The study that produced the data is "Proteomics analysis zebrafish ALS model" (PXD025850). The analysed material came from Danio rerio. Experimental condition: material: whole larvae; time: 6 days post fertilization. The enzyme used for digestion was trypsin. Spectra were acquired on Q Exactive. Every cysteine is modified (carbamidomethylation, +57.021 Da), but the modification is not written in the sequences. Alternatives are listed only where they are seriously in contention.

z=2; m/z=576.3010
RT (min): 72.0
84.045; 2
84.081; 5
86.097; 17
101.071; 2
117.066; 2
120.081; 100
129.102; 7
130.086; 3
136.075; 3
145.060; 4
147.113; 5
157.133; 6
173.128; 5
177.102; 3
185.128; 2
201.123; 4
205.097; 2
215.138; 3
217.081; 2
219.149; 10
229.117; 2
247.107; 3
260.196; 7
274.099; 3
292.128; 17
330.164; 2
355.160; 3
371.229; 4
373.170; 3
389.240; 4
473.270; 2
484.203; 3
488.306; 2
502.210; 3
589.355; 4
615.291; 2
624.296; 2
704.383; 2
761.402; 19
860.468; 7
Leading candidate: SGFVGDTVELK
Match probability: 99%
Mods: none; Elemental formula: C51H82N12O18; Share of listed intensity explained: 84%; Bonds covered: 9 of 10; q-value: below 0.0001; From protein: Nectin 1b (nectin1b, B0JYH6); Protein positions: 73-83; Taxon: Danio rerio
Explained peaks:
120.081,F immonium
761.402,y7
86.097,L/I immonium
292.128,b3
260.196,y2
860.468,y8
129.102,y1-H2O
147.113,y1
173.128,int. TV-CO
84.081,K-NH3 immonium
371.229,y3-H2O
201.123,int. TV
589.355,y5
145.060,b2
389.240,y3
373.170,int. VGDT
130.086,y1-NH3
177.102,int. GF-CO
330.164,int. TVE
84.045,E-H2O immonium
205.097,int. GF
229.117,int. VE
704.383,y6
117.066,a2
488.306,y4
217.081,int. DT